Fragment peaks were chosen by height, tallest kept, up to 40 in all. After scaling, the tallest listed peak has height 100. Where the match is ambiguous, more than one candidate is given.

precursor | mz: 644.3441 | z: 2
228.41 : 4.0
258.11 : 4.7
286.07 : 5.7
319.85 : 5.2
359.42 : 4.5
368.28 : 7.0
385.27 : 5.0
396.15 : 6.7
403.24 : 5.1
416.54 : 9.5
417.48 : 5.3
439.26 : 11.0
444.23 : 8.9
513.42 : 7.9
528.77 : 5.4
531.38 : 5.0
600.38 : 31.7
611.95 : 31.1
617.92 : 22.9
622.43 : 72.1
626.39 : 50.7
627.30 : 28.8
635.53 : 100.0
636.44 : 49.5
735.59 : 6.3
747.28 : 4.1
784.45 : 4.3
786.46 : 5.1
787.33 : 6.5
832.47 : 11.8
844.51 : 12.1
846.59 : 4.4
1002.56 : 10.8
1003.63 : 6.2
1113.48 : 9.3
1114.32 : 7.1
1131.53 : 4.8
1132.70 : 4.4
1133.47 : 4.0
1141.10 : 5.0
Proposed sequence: REGTPPPPPPSR - very high
Mods: none
Formula: C56H90N18O17
Theoretical neutral mass: 1286.6731 Da
Precursor error: +0.4 ppm
Explained intensity: 34%
Source protein: Nuclear receptor corepressor 2 (NCOR2, Q9Y618)
Location: 1380-1391
Organism: Homo sapiens
Precursor neutral mass: 1286.674 Da
Marked peaks: 844.51 y8; 1002.56 y10; 1131.53 y11; 286.07 b2; 444.23 b4; 832.47 b8; 1113.48 b11; 439.26 y4-17; 258.11 a2; 513.42 a5; 635.53 parent-18(2+); 1003.63 y10 13C; 1114.32 b11 13C

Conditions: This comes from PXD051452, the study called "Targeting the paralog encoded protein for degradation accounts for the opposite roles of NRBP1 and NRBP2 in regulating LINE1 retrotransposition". The sample was taken from Homo sapiens. Recorded for this sample: strain: MCF-7; material: cells; extract: immunoprecipitate, in-gel trypsin digest. Protease used: trypsin. Fragment masses are of low resolution, good to about 0.5 m/z.